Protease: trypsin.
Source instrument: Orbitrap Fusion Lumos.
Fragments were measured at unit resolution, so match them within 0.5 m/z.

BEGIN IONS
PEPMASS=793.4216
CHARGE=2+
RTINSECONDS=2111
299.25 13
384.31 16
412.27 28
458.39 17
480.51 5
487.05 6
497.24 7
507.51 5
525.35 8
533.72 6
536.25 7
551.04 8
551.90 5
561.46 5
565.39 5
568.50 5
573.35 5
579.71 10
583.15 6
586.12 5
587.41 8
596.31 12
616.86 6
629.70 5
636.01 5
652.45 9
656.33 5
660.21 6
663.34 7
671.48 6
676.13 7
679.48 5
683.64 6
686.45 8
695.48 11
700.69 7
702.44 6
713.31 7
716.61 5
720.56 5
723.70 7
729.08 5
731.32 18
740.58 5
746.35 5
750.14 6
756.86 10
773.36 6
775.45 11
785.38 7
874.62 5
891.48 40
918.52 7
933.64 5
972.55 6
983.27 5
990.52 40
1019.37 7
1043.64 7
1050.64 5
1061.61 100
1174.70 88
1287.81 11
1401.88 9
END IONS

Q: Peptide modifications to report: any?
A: Yes. The peptide carries the following: carbamidomethylation on C8.

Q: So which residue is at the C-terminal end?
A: Arginine (R)

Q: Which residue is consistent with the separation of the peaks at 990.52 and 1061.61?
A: Subtraction gives 71.09, which matches the residue mass of alanine (A) (71.04).

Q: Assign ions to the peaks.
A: y4 458.39, y5 573.35, y7 731.32, y8 891.48, y9 990.52, y10 1061.61, y11 1174.70, y12 1287.81, y13 1401.88, y14^2 750.14, b3 299.25, b4 412.27, b5 525.35, b6 596.31, b7 695.48, y9-H2O 972.55, y10-H2O 1043.64, a6 568.50, a4 or y3-NH3 384.31

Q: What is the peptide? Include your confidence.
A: SPNIIAVC(cam)GTDGLLR (secure)

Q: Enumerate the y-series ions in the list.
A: y4, y5, y7, y8, y9, y10, y11, y12, y13 and y14.

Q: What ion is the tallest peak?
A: The signal at m/z 1061.61 corresponds to y10, namely the last 10 residues (AVCGTDGLLR), charge 1+.

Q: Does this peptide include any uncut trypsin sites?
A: None present.

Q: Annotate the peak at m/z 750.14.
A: Identity of m/z 750.14: y14^2 - the last 14 residues (PNIIAVCGTDGLLR), charge 2+.